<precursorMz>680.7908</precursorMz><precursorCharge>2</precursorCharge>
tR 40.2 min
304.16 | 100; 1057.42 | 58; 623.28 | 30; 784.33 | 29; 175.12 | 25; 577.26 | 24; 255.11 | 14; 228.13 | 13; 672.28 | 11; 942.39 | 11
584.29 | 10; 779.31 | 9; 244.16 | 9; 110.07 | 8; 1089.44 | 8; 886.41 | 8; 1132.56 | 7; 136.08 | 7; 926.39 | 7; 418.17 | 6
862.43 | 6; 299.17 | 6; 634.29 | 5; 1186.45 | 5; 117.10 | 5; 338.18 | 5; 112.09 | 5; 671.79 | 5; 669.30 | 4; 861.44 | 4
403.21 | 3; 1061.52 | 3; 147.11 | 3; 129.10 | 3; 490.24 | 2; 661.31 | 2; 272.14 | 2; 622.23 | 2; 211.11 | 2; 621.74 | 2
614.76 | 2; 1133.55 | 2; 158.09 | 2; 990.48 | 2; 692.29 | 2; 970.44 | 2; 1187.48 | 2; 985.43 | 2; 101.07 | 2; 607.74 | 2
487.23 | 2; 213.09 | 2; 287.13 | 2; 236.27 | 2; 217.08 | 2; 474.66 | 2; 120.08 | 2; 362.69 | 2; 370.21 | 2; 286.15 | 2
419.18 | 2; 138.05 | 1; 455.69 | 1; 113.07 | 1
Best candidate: DRYFSDGTDER
P(correct): 0.99
Alternative assignments: -
Modifications: none
Backbone bonds with an ion: 9 of 10
Source protein: carboxylesterase (AaeL_AAEL005198, Q17AV2)
Residues: 406-416
Neutral mass: 1359.567 Da
Order not shown by the fragments: G7-T8
Fragment assignments:
m/z 112.09: imm(R-17)
m/z 120.08: imm(F)
m/z 136.08: imm(Y)
m/z 158.09: y1-17
m/z 175.12: y1
m/z 217.08: int(TD)
m/z 255.11: b2-17
m/z 272.14: b2
m/z 286.15: y2-18
m/z 287.13: y2-17
m/z 304.16: y2
m/z 418.17: b3-17
m/z 577.26: y5
m/z 614.76: y10-17(2+)
m/z 623.28: y10(2+)
m/z 669.30: b5
m/z 671.79: p-18(2+)
m/z 672.28: p-17(2+)
m/z 692.29: y6
m/z 779.31: y7
m/z 784.33: b6
m/z 926.39: y8
m/z 942.39: b8
m/z 1057.42: b9
m/z 1089.44: y9
m/z 1186.45: b10

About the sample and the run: This one is from Aedes aegypti aegypti. Aedes aegypti females were injected with dsRNA against eggshell organizing factor 1 (EOF1) or a firefly luciferase control, then blood fed. Eggshells from mature follicles were isolated and their proteins compared by proteomics to find proteins changed by EOF1 knockdown. Experimental condition: material: eggshell from mature ovarian follicles; extract: 6 M guanidine hydrochloride extraction, gel band; time: 4 days after blood meal. Digest: trypsin. The spectra were recorded on Q Exactive Plus.